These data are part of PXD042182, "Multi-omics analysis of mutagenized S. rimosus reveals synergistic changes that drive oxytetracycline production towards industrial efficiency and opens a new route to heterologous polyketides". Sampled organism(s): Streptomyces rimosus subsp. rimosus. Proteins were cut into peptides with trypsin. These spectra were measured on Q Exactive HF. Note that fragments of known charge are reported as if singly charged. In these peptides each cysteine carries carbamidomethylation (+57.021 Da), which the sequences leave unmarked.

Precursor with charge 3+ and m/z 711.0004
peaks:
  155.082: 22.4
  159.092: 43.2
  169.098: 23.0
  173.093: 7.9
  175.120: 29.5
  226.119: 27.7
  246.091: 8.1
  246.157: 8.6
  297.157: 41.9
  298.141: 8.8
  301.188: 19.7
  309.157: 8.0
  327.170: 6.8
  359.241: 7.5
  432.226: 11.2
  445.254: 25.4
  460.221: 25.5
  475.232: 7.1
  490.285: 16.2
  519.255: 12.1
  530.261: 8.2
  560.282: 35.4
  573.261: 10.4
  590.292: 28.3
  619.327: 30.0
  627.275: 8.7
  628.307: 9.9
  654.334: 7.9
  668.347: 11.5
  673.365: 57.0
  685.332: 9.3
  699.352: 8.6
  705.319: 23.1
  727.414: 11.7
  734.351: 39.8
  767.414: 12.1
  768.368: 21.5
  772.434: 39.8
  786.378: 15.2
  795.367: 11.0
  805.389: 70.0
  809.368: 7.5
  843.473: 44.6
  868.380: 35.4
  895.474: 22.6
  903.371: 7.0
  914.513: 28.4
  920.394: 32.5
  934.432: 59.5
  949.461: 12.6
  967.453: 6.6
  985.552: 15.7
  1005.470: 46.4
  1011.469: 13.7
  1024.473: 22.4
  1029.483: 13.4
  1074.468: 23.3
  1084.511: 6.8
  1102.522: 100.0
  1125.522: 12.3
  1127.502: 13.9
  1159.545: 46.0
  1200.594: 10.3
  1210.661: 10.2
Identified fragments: y1 +R = 175.120; y2 +A = 246.157; y3 +L = 359.241; y4 +M = 490.285; y5 +E = 619.327; y6 +D = 734.351; y7 +A = 805.389; y8 +E = 934.432; y9 +A = 1005.470; y10 +P = 1102.522; y11 +G = 1159.545; b2 +PA = 169.098; b3 +Q = 297.157; b4 +Y = 460.221; b6 +PA = 628.307; b7 +G = 685.332; b8 +T = 786.378; b10 +WG = 1029.483; y10-18 = 1084.511; b8-18 = 768.368; b10-18 = 1011.469; a4 = 432.226; GP internal = 155.082; PAG internal = 226.119; PAE internal = 298.141; PAGT internal = 327.170; imm. W = 159.092
Shortlist:
1) PAQYPAGTWGPAEADEMLAR (confident, 99%)
PTMs: none; Mass error: -2.2 ppm; Share of listed intensity explained: 53%; Backbone bonds with an ion: 17 of 19; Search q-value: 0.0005; From protein: Glucose-6-phosphate 1-dehydrogenase (zwf, A0ABY3ZA83); Organism: Streptomyces rimosus; Precursor neutral mass: 2129.979 Da